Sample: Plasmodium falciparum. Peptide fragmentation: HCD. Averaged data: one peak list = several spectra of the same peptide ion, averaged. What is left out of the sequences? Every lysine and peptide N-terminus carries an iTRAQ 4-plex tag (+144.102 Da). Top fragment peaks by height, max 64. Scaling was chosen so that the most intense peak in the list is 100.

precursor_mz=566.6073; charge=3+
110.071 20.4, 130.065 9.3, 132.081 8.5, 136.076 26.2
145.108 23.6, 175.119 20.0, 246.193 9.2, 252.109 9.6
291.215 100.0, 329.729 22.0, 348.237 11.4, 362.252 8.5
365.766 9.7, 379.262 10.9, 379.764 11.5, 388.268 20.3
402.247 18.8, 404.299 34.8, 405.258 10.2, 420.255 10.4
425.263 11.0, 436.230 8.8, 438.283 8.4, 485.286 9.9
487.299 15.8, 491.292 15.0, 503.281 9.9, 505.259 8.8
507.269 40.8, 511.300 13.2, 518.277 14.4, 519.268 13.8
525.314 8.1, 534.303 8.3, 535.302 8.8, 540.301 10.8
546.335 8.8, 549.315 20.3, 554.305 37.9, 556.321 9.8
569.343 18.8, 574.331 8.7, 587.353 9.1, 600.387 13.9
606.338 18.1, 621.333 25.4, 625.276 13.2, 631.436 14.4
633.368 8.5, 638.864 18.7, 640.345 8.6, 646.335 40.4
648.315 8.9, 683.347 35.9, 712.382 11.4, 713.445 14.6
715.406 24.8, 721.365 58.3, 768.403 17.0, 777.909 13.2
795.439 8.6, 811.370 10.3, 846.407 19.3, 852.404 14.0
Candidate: TFNVDMYEEIHR (99%)
Chemical formula: C72[13C]3H112N19[15N]O23S; Calculated monoisotopic mass: 1696.8001 Da; Intensity explained: 29%
Peaks accounted for:
110.071 20.4 "immonium H", 130.065 9.3 "n/a", 132.081 8.5 "n/a", 136.076 26.2 "immonium Y"
145.108 23.6 "cleaved tag", 175.119 20.0 "y1", 246.193 9.2 "n/a", 252.109 9.6 "n/a"
291.215 100.0 "n/a", 329.729 22.0 "n/a", 348.237 11.4 "n/a", 362.252 8.5 "n/a"
365.766 9.7 "n/a", 379.262 10.9 "n/a", 379.764 11.5 "n/a", 388.268 20.3 "n/a"
402.247 18.8 "n/a", 404.299 34.8 "n/a", 405.258 10.2 "n/a", 420.255 10.4 "n/a"
425.263 11.0 "y3", 436.230 8.8 "n/a", 438.283 8.4 "n/a", 485.286 9.9 "n/a"
487.299 15.8 "n/a", 491.292 15.0 "n/a", 503.281 9.9 "n/a", 505.259 8.8 "n/a"
507.269 40.8 "b3", 511.300 13.2 "n/a", 518.277 14.4 "n/a", 519.268 13.8 "n/a"
525.314 8.1 "n/a", 534.303 8.3 "n/a", 535.302 8.8 "n/a", 540.301 10.8 "n/a"
546.335 8.8 "n/a", 549.315 20.3 "n/a", 554.305 37.9 "y4", 556.321 9.8 "n/a"
569.343 18.8 "n/a", 574.331 8.7 "n/a", 587.353 9.1 "n/a", 600.387 13.9 "n/a"
606.338 18.1 "b4", 621.333 25.4 "n/a", 625.276 13.2 "n/a", 631.436 14.4 "n/a"
633.368 8.5 "n/a", 638.864 18.7 "n/a", 640.345 8.6 "n/a", 646.335 40.4 "n/a"
648.315 8.9 "n/a", 683.347 35.9 "y5", 712.382 11.4 "n/a", 713.445 14.6 "n/a"
715.406 24.8 "n/a", 721.365 58.3 "b5", 768.403 17.0 "n/a", 777.909 13.2 "n/a"
795.439 8.6 "n/a", 811.370 10.3 "n/a", 846.407 19.3 "y6", 852.404 14.0 "b6"